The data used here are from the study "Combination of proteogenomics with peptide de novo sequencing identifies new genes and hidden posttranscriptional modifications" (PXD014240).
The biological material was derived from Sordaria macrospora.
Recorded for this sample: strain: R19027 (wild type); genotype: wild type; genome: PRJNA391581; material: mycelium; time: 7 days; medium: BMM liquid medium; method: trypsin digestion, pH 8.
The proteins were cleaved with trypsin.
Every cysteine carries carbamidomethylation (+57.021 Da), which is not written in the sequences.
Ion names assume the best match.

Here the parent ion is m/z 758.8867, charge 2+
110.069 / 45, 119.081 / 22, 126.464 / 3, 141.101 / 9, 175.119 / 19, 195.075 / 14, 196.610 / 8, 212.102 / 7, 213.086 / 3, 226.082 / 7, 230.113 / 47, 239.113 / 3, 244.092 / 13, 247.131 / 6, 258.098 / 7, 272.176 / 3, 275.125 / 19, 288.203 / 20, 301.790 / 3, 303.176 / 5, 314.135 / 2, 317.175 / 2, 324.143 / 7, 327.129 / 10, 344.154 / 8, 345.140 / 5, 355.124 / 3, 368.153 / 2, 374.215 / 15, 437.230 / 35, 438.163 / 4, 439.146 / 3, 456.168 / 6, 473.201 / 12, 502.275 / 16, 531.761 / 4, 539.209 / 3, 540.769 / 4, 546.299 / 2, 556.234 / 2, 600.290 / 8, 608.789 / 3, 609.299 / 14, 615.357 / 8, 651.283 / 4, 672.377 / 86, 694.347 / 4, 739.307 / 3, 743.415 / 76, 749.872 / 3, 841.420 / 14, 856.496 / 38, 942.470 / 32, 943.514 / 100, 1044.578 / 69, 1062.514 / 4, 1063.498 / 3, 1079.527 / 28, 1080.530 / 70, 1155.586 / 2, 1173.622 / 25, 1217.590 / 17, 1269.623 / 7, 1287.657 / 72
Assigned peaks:
175.119: y1
303.176: y2
374.215: y3
502.275: y4
615.357: y5
672.377: y6
743.415: y7
856.496: y8
943.514: y9
1044.578: y10
1173.622: y11
1287.657: y12
230.113: b2
344.154: b3
473.201: b4
212.102: b2-H2O
213.086: b2-NH3
327.129: b3-NH3
456.168: b4-NH3
556.234: b5-H2O
749.872: prec-H2O++
226.082: int. NE-H2O
244.092: int. NE
345.140: int. NET
Match: TQNETSLAGLQAQR, high
Mods: none
Elemental formula: C61H105N21O24
Error: -3.5 ppm
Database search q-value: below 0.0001
Source protein: Uncharacterized protein (SMACR_08991, A0A8S9A203)
Location: 441-454
Residues whose order the peaks leave open: T1-Q2